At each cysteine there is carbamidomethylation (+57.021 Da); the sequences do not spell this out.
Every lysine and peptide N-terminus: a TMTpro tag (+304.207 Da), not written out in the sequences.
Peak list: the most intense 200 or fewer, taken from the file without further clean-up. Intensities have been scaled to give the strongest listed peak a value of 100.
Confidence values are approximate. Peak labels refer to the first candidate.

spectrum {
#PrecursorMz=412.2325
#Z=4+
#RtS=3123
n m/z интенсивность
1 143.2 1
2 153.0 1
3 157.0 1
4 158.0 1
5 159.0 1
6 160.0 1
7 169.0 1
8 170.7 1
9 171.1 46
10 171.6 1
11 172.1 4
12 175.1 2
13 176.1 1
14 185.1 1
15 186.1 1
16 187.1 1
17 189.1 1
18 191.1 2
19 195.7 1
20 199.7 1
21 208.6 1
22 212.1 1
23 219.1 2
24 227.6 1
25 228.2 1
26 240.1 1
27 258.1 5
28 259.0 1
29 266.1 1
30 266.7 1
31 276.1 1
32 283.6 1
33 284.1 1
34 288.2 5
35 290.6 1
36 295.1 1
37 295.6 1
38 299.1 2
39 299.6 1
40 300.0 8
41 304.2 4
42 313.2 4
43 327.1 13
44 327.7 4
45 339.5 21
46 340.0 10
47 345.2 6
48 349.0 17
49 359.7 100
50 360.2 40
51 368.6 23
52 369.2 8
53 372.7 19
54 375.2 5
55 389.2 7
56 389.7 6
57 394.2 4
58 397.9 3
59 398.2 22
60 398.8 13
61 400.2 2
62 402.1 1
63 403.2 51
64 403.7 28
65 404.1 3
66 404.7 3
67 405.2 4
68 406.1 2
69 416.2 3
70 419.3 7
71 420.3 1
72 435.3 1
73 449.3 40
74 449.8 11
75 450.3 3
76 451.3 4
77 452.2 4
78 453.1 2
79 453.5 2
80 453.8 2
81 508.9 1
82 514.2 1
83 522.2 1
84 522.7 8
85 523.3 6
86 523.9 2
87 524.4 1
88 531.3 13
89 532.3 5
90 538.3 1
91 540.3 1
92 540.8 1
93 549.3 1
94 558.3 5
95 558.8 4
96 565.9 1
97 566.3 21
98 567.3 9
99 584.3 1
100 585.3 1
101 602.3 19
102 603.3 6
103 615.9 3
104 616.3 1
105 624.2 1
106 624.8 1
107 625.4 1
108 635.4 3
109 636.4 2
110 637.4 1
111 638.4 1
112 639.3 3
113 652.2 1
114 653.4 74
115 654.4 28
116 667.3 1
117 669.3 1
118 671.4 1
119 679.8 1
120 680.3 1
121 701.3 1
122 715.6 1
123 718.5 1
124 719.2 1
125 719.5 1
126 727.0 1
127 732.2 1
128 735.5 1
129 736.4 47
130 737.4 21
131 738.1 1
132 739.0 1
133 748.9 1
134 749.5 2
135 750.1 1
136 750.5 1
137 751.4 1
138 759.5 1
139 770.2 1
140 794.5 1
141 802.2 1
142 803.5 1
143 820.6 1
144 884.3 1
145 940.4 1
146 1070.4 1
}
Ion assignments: 736.4 -> b10^2 | 449.3 -> b5^2 | 398.2 -> y3-H2O | 372.7 -> b7^3 | 602.3 -> y5 | 349.0 -> b6^3 | 531.3 -> y4 | 522.7 -> b6^2 | 300.0 -> b5^3 | 603.3 -> y5 isotope | 345.2 -> b3^2 | 288.2 -> y2 | 375.2 -> y6^2 | 558.3 -> b7^2 | 532.3 -> y4 isotope | 416.2 -> y3 | 615.9 -> b8^2
Proposed sequence: LRDHAFADQLR
Confidence in the match: 0.99
PTMs: only the fixed ones; Chemical formula: C66[13C]7H117N21[15N]2O20; Theoretical neutral mass: 1644.9021 Da; Precursor error: -0.7 ppm; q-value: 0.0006; Stretches of unproven order: L1-D3, H4-A5

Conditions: The sample comes from Streptomyces formicae. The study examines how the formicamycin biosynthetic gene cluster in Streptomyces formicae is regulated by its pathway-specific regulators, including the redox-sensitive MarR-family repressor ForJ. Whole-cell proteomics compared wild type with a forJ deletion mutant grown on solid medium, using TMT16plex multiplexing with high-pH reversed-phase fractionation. Experimental condition: material: whole-cell biomass; medium: SFM agar; time: 5 days growth. The digest was prepared with trypsin. MS instrument: Orbitrap Eclipse | fragmentation: CID. Expect fragment mass errors of up to 0.5 m/z.